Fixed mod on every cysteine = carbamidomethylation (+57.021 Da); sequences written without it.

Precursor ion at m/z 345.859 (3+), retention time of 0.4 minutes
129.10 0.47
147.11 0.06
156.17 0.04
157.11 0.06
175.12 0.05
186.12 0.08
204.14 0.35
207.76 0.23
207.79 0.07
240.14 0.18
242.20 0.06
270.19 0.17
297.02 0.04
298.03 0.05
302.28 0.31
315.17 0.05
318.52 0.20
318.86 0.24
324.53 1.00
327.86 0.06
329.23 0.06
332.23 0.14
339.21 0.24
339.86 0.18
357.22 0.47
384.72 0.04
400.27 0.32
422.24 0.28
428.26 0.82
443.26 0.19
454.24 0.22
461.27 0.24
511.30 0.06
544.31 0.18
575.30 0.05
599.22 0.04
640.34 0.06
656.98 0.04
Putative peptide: RLSAM(+15.99)EKGK
Est. probability: 99%
Modifications: oxidation on M5
Intensity explained: 70%
Backbone bonds with an ion: 7 of 8
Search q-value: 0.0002
Protein match: Myelin protein P0 (MPZ, P25189)
Taxon: Homo sapiens
Matched peaks: y1-H2O 129.10; y1 147.11; y2-H2O 186.12; y2 204.14; a2 242.20; b2 270.19; parent-CH4SO 3+ 324.53; a3 329.23; y3 332.23; b3-H2O 339.21; parent-H2O 3+ 339.86; b3 357.22; a4 400.27; b4 428.26; y4-H2O 443.26; y4 461.27; b5-CH4SO 511.30; y5-CH4SO 544.31; b5 575.30; b6-CH4SO 640.34

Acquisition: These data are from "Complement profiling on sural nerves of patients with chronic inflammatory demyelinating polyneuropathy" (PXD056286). This sample is of Homo sapiens origin. Recorded for this sample: material: sural nerve. The peptides come from proteins digested with trypsin. Instrument used: Q Exactive HF. Fragmentation used: HCD.